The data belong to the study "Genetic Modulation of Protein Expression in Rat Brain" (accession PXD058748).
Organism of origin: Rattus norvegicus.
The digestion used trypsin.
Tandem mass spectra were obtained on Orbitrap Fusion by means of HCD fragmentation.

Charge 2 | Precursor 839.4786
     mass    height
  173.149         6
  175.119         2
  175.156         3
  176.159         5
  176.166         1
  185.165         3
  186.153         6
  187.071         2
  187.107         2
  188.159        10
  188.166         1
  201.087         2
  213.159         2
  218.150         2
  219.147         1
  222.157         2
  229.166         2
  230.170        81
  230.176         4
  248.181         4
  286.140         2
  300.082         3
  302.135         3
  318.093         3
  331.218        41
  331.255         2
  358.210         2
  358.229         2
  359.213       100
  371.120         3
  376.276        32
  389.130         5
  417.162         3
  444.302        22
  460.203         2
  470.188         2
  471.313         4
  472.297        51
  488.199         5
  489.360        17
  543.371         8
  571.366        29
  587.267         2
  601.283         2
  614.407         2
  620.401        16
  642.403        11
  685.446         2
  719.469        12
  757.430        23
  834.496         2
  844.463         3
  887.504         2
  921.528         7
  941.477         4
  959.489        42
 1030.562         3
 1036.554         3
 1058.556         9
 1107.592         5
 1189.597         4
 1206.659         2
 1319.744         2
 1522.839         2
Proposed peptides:
1) [+229.1629]-EIVADSDVMLK[+229.1629]	confident, 99%
PTMs: a TMT 6/10/11-plex tag on the N-terminus and a TMT 6/10/11-plex tag on K11
Elemental formula: C68[13C]8H130N14[15N]2O23S
Backbone bonds with an ion: 10 of 10
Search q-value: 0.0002
Species: Rattus norvegicus
Stretches of unproven order: none
Peak identities: 185.165 = internal IV-CO, 187.071 = internal AD, 213.159 = internal IV, 230.170 = whole tag, 286.140 = internal VAD, 300.082 = internal DSD-H2O, 302.135 = internal SDV, 318.093 = internal DSD, 331.218 = a1, 359.213 = b1, 376.276 = y1, 389.130 = internal ADSD, 417.162 = internal DSDV, 444.302 = a2, 472.297 = b2, 489.360 = y2, 543.371 = a3, 571.366 = b3, 614.407 = a4, 620.401 = y3, 642.403 = b4, 719.469 = y4, 757.430 = b5, 834.496 = y5, 844.463 = b6, 921.528 = y6, 941.477 = b7-H2O, 959.489 = b7, 1030.562 = a8, 1036.554 = y7, 1058.556 = b8, 1107.592 = y8, 1189.597 = b9, 1206.659 = y9, 1319.744 = y10